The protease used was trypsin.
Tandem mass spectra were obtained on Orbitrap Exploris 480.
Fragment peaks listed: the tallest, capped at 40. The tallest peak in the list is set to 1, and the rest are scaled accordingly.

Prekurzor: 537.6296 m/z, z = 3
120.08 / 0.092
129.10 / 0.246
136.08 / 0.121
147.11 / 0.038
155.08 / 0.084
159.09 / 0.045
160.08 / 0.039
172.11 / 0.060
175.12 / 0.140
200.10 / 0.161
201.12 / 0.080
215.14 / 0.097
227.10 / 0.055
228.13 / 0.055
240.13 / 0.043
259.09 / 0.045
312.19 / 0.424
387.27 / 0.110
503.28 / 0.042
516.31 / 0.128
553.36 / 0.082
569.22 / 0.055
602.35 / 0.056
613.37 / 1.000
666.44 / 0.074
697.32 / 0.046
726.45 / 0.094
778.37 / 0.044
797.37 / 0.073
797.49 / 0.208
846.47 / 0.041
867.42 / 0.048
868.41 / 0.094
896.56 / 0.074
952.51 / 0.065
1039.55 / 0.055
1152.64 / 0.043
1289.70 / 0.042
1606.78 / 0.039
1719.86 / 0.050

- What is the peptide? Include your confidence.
  QAEEEKVALPELVR (confidence 99%)

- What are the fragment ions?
  y1 +R = 175.12 | y3 +LV = 387.27 | y4 +E = 516.31 | y5 +P = 613.37 | y6 +L = 726.45 | y7 +A = 797.49 | y8 +V = 896.56 | b2 +QA = 200.10 | b5-H2O = 569.22 | b6-H2O = 697.32 | b7-NH3 = 797.37 | b8-H2O = 867.42 | b8-NH3 = 868.41 | a2 = 172.11 | internal PE = 227.10 | internal EE = 259.09
Likely also present: AQVQLDSDHLEEDIHRLK (4+, m/z 537.28): y1 = 147.11 | y4 = 553.36 | y5 = 666.44 | y8 = 1039.55 | y9 = 1152.64 | y10 = 1289.70 | y13 = 1606.78 | y14 = 1719.86